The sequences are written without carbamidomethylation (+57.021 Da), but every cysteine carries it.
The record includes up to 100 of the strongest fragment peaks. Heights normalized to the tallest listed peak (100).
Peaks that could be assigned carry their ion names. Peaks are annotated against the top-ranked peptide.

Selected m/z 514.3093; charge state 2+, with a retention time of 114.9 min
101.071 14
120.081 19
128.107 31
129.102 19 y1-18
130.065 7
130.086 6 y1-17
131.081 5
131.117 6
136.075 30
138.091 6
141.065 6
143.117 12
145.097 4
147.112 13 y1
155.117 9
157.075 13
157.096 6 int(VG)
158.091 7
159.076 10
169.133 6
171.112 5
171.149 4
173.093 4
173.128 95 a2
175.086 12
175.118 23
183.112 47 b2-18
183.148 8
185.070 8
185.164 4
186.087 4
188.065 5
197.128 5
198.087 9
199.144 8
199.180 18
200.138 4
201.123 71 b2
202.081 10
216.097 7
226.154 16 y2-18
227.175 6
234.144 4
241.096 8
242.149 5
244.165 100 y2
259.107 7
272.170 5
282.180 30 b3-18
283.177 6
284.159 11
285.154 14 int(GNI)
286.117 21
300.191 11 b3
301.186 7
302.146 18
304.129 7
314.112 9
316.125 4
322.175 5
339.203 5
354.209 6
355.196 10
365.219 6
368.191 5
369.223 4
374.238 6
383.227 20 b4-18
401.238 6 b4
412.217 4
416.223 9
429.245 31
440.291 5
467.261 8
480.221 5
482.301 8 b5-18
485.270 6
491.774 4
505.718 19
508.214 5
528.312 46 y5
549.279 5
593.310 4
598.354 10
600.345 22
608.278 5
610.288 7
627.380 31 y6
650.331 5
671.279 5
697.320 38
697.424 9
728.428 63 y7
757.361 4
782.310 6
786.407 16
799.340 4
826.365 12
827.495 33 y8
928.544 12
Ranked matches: {"ISVTVGNIPK": 0.99}
PTMs: none
Monoisotopic mass: 1026.6073 Da
Mass error: -3.2 ppm
Species: Homo sapiens

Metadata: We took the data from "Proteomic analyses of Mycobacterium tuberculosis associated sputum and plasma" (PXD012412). Species listed for the study: Mycobacterium tuberculosis and Homo sapiens. Sample details: extract: FASP tryptic digest. Digest: trypsin. Tandem mass spectra were obtained on Q Exactive by means of HCD fragmentation.